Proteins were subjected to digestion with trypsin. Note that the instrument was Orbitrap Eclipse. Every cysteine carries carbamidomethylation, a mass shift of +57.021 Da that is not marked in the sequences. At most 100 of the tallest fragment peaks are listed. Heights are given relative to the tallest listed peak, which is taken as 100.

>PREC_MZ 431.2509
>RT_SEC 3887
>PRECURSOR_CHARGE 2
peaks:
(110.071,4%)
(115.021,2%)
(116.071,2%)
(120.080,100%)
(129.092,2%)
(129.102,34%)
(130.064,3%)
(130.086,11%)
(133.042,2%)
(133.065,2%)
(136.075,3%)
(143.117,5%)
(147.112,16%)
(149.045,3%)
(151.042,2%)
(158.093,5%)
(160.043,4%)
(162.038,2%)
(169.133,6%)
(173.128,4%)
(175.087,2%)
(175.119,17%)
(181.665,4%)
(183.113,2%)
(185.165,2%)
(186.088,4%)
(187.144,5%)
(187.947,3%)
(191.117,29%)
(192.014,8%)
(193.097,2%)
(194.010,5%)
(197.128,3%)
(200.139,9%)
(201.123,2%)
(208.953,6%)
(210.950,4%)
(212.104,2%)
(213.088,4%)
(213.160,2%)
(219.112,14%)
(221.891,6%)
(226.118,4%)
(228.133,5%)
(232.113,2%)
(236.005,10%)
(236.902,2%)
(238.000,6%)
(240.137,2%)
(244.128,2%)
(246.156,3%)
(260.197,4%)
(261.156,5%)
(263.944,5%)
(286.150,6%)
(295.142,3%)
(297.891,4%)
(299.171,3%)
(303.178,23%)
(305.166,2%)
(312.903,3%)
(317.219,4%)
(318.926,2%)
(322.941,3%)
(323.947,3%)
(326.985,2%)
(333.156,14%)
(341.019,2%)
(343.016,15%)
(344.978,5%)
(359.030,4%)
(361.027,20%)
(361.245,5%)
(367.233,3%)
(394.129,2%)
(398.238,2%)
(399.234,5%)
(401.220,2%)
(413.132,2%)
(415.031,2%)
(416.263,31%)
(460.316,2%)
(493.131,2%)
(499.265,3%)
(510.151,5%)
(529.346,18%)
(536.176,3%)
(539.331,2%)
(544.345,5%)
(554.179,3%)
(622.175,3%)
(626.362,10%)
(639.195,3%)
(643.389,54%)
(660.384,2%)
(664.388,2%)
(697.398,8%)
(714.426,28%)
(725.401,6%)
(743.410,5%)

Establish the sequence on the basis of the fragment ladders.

The precursor m/z of 431.2509 at charge 2+ translates to a neutral mass of 860.487 Da.

y ladder from the C-terminus, baseline water + proton = 19.018:
y1 175.119: +156.101 = R
y2 246.156: +71.037 = A
y3 303.178: +57.022 = G
y4 416.263: +113.085 = L/I
y5 529.346: +113.083 = L/I
y6 643.389: +114.043 = N
y7 714.426: +71.037 = A
The whole peptide (MH+) lies 147.07 above the last y ion, matching F

Reading from the N-terminal end, the b series starts at a proton (1.007):
b2 219.112: +218.105 = a gap that fits A + F (order open)
b3 333.156: +114.044 = N

The peptide assignment is FANLIGAR, for which the calculated mass is 860.487 Da. These steps cannot tell L from I.

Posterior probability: 99%
Annotated peaks: imm. F 120.080; y1-17 158.093; y1 175.119; int(AN) 186.088; a2 191.117; int(NL-28) 200.139; b2 219.112; int(NL) 228.133; y2 246.156; y3-17 286.150; int(ANL) 299.171; y3 303.178; b3 333.156; int(NLIG) 398.238; y4-17 399.234; y4 416.263; y5 529.346; y6-17 626.362; y6 643.389; y7-17 697.398; y7 714.426